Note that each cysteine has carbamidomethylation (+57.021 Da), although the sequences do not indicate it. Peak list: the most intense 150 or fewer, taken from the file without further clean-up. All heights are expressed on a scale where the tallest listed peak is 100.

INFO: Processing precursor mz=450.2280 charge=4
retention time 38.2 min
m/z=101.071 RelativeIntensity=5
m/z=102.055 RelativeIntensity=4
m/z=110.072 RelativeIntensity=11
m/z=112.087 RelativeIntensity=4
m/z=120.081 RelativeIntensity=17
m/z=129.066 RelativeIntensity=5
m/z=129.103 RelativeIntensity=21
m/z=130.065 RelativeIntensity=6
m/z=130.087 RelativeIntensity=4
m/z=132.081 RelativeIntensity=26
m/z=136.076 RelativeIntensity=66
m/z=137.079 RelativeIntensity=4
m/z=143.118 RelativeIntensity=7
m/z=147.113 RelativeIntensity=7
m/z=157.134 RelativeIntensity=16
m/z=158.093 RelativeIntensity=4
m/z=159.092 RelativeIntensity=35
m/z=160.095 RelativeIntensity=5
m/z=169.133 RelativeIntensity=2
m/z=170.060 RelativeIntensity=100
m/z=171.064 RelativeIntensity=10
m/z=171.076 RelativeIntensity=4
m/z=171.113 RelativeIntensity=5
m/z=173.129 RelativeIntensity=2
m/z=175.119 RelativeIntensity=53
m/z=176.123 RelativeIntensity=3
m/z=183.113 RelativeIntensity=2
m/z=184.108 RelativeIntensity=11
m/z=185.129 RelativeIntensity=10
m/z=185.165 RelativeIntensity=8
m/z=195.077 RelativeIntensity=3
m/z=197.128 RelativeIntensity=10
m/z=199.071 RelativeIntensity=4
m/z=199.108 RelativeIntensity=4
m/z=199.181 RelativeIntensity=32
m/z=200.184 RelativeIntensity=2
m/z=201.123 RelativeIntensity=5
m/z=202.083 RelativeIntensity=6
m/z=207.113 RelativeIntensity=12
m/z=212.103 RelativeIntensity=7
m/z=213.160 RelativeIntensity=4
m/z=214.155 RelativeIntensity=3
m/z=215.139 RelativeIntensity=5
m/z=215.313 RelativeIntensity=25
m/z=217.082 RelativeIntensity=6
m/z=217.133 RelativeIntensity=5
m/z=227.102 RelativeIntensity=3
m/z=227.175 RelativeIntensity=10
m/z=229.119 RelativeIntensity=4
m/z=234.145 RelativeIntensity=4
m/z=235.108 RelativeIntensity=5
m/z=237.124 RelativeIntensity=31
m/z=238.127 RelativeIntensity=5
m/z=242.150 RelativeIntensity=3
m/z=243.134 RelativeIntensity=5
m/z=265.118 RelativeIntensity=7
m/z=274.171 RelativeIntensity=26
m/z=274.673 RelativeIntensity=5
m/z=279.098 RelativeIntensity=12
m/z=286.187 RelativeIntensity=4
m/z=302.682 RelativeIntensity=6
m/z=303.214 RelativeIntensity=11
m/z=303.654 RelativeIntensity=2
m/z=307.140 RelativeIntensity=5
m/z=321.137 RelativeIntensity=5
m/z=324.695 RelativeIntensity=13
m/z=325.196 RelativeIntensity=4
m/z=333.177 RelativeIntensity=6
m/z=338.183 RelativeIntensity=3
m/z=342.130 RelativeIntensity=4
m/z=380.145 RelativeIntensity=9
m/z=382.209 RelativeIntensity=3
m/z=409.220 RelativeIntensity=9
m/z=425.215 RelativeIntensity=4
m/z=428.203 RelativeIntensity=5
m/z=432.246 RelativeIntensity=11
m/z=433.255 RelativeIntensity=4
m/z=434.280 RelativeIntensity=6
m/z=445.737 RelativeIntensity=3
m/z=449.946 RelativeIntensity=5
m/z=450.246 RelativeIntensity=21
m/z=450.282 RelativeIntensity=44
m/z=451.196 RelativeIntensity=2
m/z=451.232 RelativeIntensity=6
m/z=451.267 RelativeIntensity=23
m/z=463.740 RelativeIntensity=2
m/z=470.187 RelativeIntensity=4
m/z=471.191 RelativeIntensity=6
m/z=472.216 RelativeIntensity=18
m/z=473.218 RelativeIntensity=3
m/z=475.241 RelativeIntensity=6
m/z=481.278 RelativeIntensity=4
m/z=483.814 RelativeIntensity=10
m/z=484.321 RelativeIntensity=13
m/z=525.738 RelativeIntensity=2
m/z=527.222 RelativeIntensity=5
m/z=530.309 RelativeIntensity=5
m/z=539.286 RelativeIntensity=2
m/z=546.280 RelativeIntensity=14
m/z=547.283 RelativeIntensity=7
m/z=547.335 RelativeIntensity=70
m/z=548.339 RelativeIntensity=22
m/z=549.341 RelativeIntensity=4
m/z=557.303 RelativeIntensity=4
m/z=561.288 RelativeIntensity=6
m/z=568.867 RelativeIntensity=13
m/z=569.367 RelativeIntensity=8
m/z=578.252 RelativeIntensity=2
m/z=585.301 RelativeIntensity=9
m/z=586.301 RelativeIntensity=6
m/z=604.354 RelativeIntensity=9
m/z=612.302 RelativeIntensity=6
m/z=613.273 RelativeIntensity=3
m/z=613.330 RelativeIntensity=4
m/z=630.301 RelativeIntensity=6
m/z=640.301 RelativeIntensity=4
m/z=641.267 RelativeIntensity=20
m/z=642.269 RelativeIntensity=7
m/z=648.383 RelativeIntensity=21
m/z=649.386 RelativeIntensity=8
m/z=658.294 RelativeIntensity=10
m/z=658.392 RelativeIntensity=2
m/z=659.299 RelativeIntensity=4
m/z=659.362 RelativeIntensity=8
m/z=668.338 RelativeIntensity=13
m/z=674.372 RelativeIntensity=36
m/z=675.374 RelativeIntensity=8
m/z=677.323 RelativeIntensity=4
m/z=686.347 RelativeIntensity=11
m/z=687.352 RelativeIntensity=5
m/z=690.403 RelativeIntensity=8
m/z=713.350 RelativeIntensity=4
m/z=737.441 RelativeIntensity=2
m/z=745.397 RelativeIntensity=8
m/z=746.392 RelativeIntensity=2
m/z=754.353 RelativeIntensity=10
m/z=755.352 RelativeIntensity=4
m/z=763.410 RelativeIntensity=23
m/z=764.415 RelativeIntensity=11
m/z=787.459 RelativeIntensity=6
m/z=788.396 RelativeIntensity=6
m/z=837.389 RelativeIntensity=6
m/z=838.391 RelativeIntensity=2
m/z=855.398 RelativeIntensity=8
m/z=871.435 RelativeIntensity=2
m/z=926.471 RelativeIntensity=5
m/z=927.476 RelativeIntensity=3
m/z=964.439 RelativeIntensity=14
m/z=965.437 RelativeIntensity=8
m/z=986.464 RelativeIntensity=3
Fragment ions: 175.119 y(1)+, 303.214 y(2)+, 547.335 y(4)+, 274.171 y(4)++, 648.383 y(5)+, 324.695 y(5)++, 763.410 y(6)+, 382.209 y(6)++, 926.471 y(7)+, 463.740 y(7)++, 658.294 b(5)+, 158.093 y(1)-NH3+, 286.187 y(2)-NH3+, 433.255 y(3)-NH3+, 217.133 y(3)-NH3++, 530.309 y(4)-NH3+, 745.397 y(6)-H2O+, 641.267 b(5)-NH3+, 321.137 b(5)-NH3++, 754.353 b(6)-NH3+, 855.398 b(7)-NH3+, 428.203 b(7)-NH3++, 630.301 a(5)+, 380.145 internal TYD, 472.216 internal GREE, 102.055 immonium E, 112.087 immonium R-NH3, 120.081 immonium F, 136.076 immonium Y, 159.092 immonium W, 137.079 immonium Y isotope, 160.095 immonium W isotope, 176.123 y(1)+ isotope, 274.673 y(4)++ isotope, 325.196 y(5)++ isotope, 473.218 internal GREE isotope, 548.339 y(4)+ isotope, 549.341 y(4)+ 2nd isotope, 642.269 b(5)-NH3+ isotope, 649.386 y(5)+ isotope, 659.299 b(5)+ isotope, 755.352 b(6)-NH3+ isotope, 764.415 y(6)+ isotope, 927.476 y(7)+ isotope
Best match: WGREEITYDTPFKR (0.99)
Chemical formula: C82H120N22O24
Error: -0.9 ppm
Explained intensity: 37%
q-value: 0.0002

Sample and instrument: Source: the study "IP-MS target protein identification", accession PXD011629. Sample conditions: material: SDS-PAGE gel band of immunoprecipitate; treatment: immunoprecipitation with monoclonal antibody; extract: antibody pull-down, in-gel digest. Proteins were digested with trypsin. The method of fragmentation was HCD.